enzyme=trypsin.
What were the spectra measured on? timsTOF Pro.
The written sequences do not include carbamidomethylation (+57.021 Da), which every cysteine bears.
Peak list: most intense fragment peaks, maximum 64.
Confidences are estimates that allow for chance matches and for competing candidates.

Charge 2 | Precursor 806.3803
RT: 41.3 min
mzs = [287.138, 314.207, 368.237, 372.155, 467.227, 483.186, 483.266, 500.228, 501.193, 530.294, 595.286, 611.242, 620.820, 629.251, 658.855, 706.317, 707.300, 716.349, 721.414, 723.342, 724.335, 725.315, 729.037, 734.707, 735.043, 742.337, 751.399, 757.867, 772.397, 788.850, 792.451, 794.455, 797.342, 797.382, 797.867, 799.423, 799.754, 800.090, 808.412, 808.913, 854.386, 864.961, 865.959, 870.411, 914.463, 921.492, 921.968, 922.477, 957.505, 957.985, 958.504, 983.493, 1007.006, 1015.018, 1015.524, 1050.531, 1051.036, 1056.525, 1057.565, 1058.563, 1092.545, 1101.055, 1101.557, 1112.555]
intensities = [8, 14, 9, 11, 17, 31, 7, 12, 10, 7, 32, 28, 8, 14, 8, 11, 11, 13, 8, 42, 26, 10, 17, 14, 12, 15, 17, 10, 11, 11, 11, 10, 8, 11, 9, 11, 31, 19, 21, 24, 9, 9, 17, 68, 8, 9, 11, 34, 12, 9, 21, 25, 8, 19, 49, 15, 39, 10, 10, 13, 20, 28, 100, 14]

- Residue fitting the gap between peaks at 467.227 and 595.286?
  Measured gap 128.059 versus residue mass 128.059: a match to glutamine (Q).

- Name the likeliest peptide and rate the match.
  EQNEQLFQQYER
Match confidence: near certain, 99%
Next best: -

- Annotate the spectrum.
  - 870.411: y6
- 723.342: y5
- 595.286: y4
- 483.186: b4-H2O
- 611.242: b5-H2O
- 983.493: y7
- 467.227: y3
- 742.337: b6
- 629.251: b5
- 372.155: b3
- 706.317: y5-NH3
- 501.193: b4
- 725.315: b6-NH3
- 797.867: precursor-NH3^2
- 287.138: y2-NH3

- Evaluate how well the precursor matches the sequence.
  Theoretical m/z = 806.3735, thus error = +8.4 ppm.

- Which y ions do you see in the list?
  y3, y4, y5, y6 and y7.